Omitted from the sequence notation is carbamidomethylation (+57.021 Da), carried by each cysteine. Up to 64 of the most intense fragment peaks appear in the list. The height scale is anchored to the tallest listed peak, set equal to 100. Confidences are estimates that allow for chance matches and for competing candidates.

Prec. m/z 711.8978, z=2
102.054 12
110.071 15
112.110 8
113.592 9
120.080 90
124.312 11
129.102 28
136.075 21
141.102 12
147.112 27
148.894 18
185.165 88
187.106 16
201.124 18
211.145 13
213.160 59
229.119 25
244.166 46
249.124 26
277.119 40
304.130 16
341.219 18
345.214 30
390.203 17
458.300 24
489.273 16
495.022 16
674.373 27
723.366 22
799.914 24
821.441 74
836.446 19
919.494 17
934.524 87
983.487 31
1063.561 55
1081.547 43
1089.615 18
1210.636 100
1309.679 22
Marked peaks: y10 (1210.636), F immonium (120.080), a2 (185.165), y8 (934.524), y7 (821.441), b2 (213.160), y9 (1063.561), y2 (244.166), int FE (277.119), y3 (345.214), y1-H2O (129.102), y1 (147.112), y6 (674.373), int FT (249.124), int DI (229.119), y4 (458.300), int DI-CO (201.124), int FEL (390.203), b4 (489.273), E immonium (102.054)
Peptide: LVFELFTDITPK
P(correct): 99%
Modifications: none
Monoisotopic mass: 1421.7806 Da
Precursor mass error: +0.3 ppm
Matched intensity: 71%
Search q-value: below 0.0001
Taxon: Toxoplasma gondii

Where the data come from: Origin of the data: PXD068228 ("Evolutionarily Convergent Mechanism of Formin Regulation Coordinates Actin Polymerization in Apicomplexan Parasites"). The sample comes from Toxoplasma gondii ME49. Conditions of this sample: strain: ME49; extract: in-gel tryptic digest. The protease here was trypsin. Instrument = Orbitrap Eclipse.